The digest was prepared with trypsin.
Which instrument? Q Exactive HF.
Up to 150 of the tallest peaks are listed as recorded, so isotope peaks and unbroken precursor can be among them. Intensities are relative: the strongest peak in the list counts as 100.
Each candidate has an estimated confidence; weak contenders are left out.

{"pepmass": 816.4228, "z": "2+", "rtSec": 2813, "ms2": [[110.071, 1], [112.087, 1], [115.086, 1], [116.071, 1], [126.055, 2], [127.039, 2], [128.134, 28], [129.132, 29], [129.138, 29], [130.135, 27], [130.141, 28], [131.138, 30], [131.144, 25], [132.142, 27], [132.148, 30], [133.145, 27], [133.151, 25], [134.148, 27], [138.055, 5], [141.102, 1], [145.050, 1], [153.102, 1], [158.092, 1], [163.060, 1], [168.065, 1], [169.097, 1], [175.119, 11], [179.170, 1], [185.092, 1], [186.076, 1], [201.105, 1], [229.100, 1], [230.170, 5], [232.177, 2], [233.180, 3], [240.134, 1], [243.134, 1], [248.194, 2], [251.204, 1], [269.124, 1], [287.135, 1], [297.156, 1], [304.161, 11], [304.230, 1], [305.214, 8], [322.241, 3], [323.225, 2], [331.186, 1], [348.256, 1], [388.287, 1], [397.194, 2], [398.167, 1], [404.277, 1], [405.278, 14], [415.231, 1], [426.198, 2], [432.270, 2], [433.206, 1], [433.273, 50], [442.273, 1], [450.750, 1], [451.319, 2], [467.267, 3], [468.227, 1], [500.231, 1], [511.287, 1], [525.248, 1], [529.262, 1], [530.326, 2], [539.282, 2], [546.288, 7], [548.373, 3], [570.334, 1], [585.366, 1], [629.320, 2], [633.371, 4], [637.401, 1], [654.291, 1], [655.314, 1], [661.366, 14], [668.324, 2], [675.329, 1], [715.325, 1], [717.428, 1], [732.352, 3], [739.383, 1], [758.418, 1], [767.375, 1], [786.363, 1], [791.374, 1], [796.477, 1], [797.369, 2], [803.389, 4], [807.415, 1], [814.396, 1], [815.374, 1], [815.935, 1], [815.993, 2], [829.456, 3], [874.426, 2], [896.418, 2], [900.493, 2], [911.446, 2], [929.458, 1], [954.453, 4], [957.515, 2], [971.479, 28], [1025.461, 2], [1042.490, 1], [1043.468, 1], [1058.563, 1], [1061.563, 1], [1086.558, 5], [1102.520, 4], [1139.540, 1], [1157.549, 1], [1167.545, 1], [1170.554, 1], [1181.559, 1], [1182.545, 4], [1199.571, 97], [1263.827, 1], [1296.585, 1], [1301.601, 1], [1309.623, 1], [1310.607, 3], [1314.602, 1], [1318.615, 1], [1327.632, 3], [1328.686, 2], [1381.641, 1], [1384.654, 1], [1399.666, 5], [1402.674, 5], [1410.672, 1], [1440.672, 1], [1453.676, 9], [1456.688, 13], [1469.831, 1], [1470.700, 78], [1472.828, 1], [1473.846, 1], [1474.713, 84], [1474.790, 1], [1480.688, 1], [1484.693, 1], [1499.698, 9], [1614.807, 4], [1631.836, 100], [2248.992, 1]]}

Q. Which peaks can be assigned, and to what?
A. 112.087 [imm. R-NH3], 128.134 [reporter], 129.132 [reporter], 129.138 [reporter], 130.135 [reporter], 130.141 [reporter], 131.138 [reporter], 131.144 [reporter], 132.142 [reporter], 132.148 [reporter], 133.145 [reporter], 133.151 [reporter], 134.148 [reporter], 141.102 [internal PA-CO], 158.092 [y(1)-NH3], 169.097 [internal PA], 175.119 [y(1)], 201.105 [internal PM-CO], 229.100 [internal PM], 240.134 [internal PAA], 243.134 [internal EL], 287.135 [y(2)-NH3], 297.156 [internal PAAG], 304.161 [y(2)], 305.214 [intact tag], 405.278 [a(1)], 426.198 [internal PAAGE], 433.206 [y(3)], 433.273 [b(1)], 468.227 [internal PMPAA], 525.248 [internal PMPAAG], 529.262 [y(4)-NH3], 530.326 [b(2)], 539.282 [internal PAAGEL], 546.288 [y(4)], 633.371 [a(3)], 661.366 [b(3)], 675.329 [y(5)], 715.325 [y(6)-NH3], 732.352 [y(6)], 758.418 [b(4)], 786.363 [y(7)-NH3], 803.389 [y(7)], 807.415 [prec-H2O^2], 829.456 [b(5)], 874.426 [y(8)], 900.493 [b(6)], 954.453 [y(9)-NH3], 957.515 [b(7)], 971.479 [y(9)], 1058.563 [a(8)], 1086.558 [b(8)], 1102.520 [y(10)], 1181.559 [y(11)-H2O], 1182.545 [y(11)-NH3], 1199.571 [y(11)], 1328.686 [b(10)], 1631.836 [prec]

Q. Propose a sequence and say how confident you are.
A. [TMTpro]-QPMPAAGELEER - 99%